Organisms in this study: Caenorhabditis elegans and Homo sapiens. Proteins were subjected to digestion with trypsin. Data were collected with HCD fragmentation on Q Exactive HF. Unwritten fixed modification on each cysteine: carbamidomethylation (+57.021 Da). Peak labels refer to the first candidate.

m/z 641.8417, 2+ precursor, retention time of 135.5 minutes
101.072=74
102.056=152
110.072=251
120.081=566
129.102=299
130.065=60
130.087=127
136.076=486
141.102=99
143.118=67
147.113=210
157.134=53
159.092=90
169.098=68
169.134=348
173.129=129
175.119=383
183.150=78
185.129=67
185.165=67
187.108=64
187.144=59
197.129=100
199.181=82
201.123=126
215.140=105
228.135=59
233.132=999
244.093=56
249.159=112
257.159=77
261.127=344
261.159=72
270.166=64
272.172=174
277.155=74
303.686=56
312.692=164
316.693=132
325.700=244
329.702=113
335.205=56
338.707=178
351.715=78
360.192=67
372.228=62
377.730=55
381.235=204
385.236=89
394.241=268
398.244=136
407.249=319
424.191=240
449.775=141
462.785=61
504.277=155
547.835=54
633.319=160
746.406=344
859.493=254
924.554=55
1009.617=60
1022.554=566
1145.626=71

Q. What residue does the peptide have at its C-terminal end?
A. Arginine, R.

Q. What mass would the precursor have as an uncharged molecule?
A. 1281.669 Da, the result of (m/z minus 1.00728) times 2.

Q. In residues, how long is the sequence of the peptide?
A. The peptide is 10 residues long.

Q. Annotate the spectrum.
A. y1 +R 175.12, y4 +SLE 504.28, y5 +E 633.32, y6 +L 746.41, y7 +I 859.49, y8 +Y 1022.55, b2 +M[+15.9949]I 261.13, b3 +Y 424.19, b2-CH4SO 197.13, b3-CH4SO 360.19, a2 233.13, imm(E) 102.06, imm(Y) 136.08

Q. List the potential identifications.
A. M[+15.9949]IYILESLER
Posterior probability: 0.99
Other candidates: none found

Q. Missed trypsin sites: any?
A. No missed sites.

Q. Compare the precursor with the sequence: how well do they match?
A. The error is +3.9 ppm relative to the theoretical m/z of 641.8392.

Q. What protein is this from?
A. RING-type domain-containing protein (C38D9.2, Q9XVC4, Caenorhabditis elegans), residues 219 to 228.